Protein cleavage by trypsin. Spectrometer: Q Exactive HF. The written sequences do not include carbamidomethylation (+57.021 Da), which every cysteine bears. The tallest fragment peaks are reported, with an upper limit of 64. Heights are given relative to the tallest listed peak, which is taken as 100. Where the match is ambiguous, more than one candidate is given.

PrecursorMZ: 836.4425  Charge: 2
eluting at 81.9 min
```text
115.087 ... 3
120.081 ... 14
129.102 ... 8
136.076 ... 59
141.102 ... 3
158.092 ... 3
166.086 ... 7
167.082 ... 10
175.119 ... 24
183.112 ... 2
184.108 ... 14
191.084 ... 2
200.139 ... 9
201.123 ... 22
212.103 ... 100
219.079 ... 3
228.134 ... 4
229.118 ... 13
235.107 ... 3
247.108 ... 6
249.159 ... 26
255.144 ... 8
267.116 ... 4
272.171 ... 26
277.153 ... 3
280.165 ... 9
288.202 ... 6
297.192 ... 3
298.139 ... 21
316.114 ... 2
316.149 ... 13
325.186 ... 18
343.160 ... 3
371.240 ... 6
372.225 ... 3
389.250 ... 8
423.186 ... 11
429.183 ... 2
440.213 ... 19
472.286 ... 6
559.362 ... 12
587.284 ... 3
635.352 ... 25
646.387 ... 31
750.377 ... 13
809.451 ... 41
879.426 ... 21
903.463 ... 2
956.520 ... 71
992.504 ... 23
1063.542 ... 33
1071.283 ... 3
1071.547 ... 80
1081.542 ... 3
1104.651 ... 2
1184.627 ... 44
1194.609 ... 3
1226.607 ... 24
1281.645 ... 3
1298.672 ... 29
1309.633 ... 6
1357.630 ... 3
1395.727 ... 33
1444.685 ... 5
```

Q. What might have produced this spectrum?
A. LYPNIDFYSGITLR (confidence 0.99)

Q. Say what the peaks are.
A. 212.103 is int PN | 1071.547 is y9 | 956.520 is y8 | 136.076 is immonium Y | 1184.627 is y10 | 809.451 is y7 | 1395.727 is y12 | 646.387 is y6 | 1298.672 is y11 | 249.159 is a2 | 175.119 is y1 | 440.213 is int PNID | 325.186 is int PNI | 120.081 is immonium F | 184.108 is int PN-CO | 200.139 is int NI-CO | 389.250 is y3 | 288.202 is y2 | 371.240 is y3-H2O | 228.134 is int NI | 277.153 is b2 | 158.092 is y1-NH3 | 372.225 is y3-NH3 | 587.284 is int PNIDF | 343.160 is int NID | 1281.645 is y11-NH3
Likely interfering peptide: DLSMYALEDYTVPR (2+), giving 229.118 is b2 | 272.171 is y2 | 316.149 is b3 | 472.286 is y4 | 635.352 is y5 | 750.377 is y6 | 879.426 is y7 | 992.504 is y8 | 1063.542 is y9 | 1226.607 is y10 | 1444.685 is y12